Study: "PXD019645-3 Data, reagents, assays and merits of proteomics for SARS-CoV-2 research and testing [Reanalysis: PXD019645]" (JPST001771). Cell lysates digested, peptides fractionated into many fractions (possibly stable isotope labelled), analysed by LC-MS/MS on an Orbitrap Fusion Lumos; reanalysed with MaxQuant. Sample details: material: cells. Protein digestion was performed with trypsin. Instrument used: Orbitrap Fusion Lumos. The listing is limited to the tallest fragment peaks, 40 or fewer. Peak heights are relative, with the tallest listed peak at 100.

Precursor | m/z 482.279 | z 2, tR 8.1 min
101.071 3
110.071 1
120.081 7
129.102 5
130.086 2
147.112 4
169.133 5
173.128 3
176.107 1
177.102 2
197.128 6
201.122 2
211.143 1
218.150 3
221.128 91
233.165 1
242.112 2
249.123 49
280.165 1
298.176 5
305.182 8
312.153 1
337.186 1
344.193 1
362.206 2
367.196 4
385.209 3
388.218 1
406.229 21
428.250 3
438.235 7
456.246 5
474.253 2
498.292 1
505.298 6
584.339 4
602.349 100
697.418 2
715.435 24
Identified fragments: 147.112 y1 +K, 218.150 y2 +A, 305.182 y3 +S, 406.229 y4 +T, 505.298 y5 +V, 602.349 y6 +P, 715.435 y7 +I, 249.123 b2 +TF, 362.206 b3 +I, 129.102 y1-H2O, 130.086 y1-NH3, 201.122 y2-NH3, 388.218 y4-H2O, 584.339 y6-H2O, 697.418 y7-H2O, 344.193 b3-H2O, 221.128 a2, 169.133 internal PV-CO, 197.128 internal PV, 211.143 internal IP, 280.165 internal PVT-H2O, 298.176 internal PVT, 385.209 internal PVTS, 456.246 internal PVTSA, 120.081 immonium F
Shortlist: {"TFIPVTSAK": 0.99}
Modifications: none | Molecular formula: C45H74N10O13 | Theoretical neutral mass: 962.5437 Da | Intensity explained: 92% | Cleavages seen: 7 of 8 | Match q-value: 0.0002 | Measured neutral mass: 962.543 Da | Residues the ladder does not order: T1-F2